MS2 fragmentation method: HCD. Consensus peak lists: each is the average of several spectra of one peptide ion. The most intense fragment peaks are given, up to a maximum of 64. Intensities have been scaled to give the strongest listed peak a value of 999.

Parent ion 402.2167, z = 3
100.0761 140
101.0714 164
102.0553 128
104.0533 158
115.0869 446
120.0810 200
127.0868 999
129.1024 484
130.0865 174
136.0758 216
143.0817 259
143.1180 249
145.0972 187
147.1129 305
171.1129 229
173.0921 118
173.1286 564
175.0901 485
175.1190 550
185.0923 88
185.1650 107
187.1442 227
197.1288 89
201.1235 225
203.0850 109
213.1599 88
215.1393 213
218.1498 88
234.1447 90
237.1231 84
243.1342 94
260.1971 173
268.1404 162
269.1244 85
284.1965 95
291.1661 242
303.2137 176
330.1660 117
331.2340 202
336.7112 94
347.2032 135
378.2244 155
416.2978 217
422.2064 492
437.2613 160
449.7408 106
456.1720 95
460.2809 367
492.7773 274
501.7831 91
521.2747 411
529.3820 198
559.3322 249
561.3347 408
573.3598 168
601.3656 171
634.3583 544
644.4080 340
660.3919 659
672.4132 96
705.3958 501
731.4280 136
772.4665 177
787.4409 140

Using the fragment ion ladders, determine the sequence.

A precursor at m/z 402.2167 with charge 3+ means a neutral mass of 1203.628 Da.

Beginning at water plus a proton (19.018), read the y ions from the C-terminus:
y1 175.1190: +156.1012 = R
y2 303.2137: +128.0947 = K
y3 416.2978: +113.0841 = L/I
y4 529.3820: +113.0842 = L/I
y5 644.4080: +115.0260 = D
y6 772.4665: +128.0585 = Q
What is left from the last y ion to MH+: 432.17 = an unresolved gap

These steps get as far as [432.17 Da]QDLLKR, leaving the gaps open. L = Leu or Ile.

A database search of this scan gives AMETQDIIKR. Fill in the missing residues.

The gap of 432.17 is AMET, calculated 432.168.
Calculated mass 1203.628 Da; observed 1203.628 Da.

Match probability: 0.99
Ions assigned: 101.0714 immonium Q; 102.0553 immonium E; 104.0533 immonium M; 175.0901 a2; 175.1190 y1; 203.0850 b2; 303.2137 y2; 378.2244 y6-NH3++; 416.2978 y3; 437.2613 y7++; 492.7773 y8-H2O++; 501.7831 y8++; 529.3820 y4; 644.4080 y5; 772.4665 y6